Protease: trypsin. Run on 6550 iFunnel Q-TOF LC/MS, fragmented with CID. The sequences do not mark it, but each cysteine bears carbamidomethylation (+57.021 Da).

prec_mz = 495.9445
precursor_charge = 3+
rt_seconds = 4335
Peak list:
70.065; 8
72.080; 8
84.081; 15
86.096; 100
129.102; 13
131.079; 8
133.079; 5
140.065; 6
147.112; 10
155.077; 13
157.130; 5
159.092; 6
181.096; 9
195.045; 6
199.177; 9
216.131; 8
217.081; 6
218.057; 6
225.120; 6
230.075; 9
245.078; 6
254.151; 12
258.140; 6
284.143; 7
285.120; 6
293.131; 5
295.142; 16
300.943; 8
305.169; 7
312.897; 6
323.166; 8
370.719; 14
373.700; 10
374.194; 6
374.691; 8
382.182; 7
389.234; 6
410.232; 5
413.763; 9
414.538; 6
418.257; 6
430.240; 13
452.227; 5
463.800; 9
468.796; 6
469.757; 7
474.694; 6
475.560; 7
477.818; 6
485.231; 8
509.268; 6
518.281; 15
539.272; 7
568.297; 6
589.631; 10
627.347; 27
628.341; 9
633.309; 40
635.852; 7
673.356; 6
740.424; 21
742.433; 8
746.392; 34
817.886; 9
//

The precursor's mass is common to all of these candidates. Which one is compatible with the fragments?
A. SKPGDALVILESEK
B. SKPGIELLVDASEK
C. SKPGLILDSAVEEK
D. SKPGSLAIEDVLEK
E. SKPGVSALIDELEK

Choose E, SKPGVSALIDELEK. Ion matches (b and y): 4 for A, 3 for B, 3 for C, 4 for D and 13 for E.

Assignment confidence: 99%
Labelled peaks:
* 70.065 = imm. P
* 72.080 = imm. V
* 84.081 = imm. K-NH3
* 86.096 = imm. L/I
* 129.102 = y1-H2O
* 147.112 = y1
* 216.131 = b2
* 217.081 = int(DE-CO)
* 245.078 = int(DE)
* 254.151 = int(PGV)
* 258.140 = y2-H2O
* 305.169 = b7-H2O++
* 370.719 = b8++
* 373.700 = y6++
* 389.234 = y3
* 418.257 = b9-H2O++
* 430.240 = y7++
* 509.268 = y9++
* 518.281 = y4
* 539.272 = b6-NH3
* 627.347 = b7
* 633.309 = y5
* 635.852 = y12++
* 740.424 = b8
* 746.392 = y6